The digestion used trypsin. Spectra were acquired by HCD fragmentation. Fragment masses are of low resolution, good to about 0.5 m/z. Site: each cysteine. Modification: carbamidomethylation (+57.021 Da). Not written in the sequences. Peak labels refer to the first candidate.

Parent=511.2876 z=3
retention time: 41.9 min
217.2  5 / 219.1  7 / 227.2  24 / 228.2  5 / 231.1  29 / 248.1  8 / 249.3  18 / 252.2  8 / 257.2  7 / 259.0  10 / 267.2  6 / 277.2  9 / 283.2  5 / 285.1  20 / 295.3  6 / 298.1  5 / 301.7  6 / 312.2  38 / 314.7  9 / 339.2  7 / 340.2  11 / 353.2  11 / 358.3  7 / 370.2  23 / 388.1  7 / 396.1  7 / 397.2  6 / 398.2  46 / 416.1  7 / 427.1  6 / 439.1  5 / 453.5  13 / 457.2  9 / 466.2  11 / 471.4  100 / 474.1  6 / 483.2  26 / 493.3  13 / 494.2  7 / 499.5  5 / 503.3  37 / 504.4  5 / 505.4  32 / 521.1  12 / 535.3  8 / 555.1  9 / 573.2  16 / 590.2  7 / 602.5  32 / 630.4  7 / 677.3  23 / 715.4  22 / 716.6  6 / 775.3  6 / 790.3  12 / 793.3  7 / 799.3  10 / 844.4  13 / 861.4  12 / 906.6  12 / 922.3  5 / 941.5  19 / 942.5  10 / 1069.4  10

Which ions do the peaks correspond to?
  471.4 y8++
  398.2 y3-H2O
  503.3 y4
  505.4 precursor-H2O+++
  602.5 y5
  715.4 y6
  285.1 y2-H2O
  941.5 y8
  573.2 b5-H2O
  844.4 y7
  521.1 y9++
  466.2 b8++
  259.0 b2-NH3
  799.3 b7-H2O
  942.5 y8 13C
  314.7 y8+++
  252.2 y4++
  248.1 a2
  388.1 b3-NH3
  416.1 y3
  358.3 y6++
  474.1 b4-H2O
  301.7 y5++
  504.4 y4 13C

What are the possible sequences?
QFESVPELVSLKR
Confidence: confident